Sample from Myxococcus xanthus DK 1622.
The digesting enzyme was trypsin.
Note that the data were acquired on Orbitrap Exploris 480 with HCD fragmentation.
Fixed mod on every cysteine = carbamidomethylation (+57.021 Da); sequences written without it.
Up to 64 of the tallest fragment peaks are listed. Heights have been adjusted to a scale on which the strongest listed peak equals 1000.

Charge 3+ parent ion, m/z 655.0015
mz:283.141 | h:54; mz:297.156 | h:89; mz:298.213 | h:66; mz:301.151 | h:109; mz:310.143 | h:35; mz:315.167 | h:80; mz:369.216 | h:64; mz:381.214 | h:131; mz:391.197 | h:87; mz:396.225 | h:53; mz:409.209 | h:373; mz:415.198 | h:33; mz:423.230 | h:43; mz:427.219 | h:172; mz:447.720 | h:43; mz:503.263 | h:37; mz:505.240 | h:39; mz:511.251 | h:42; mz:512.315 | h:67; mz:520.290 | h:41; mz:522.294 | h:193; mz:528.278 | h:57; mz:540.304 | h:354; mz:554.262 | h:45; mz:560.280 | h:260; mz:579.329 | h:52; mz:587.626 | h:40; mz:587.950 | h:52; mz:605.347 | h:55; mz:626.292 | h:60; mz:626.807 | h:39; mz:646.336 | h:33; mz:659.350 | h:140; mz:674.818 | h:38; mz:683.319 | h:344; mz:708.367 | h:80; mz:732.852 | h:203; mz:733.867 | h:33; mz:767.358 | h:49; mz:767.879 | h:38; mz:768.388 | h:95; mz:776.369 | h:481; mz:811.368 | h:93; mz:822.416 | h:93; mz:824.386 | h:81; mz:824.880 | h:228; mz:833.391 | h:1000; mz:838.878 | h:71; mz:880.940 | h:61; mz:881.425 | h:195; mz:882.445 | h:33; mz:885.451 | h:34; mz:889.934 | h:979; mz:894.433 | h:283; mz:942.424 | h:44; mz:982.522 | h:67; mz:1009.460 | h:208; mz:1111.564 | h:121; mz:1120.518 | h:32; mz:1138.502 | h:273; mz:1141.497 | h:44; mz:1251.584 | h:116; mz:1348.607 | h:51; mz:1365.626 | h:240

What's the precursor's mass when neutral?
The value is 1961.983 Da, the product of (m/z − 1.00728) and 3.

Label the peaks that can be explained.
283.141 is int(NSV-H2O), 297.156 is int(INS-H2O), 298.213 is b(3), 301.151 is int(NSV), 315.167 is int(INS), 447.720 is y(7)²⁺, 579.329 is y(4), 626.292 is y(10)²⁺, 683.319 is y(11)²⁺, 708.367 is y(5), 732.852 is y(12)²⁺, 767.358 is y(13)-H2O²⁺, 776.369 is y(13)²⁺, 824.386 is y(14)-H2O²⁺, 824.880 is y(14)-NH3²⁺, 833.391 is y(14)²⁺, 881.425 is y(15)-NH3²⁺, 889.934 is y(15)²⁺, 894.433 is y(7), 1009.460 is y(8), 1138.502 is y(9), 1251.584 is y(10), 1348.607 is y(11)-NH3, 1365.626 is y(11)

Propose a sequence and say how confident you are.
AIINSVNLEDGEERFEK
Estimated probability: 90%
Probable second peptide in the scan: NAHSATTWSGQYVGGAEAR (3+), giving 560.280 is y(6), 659.350 is y(7), 822.416 is y(8), 1141.497 is b(11)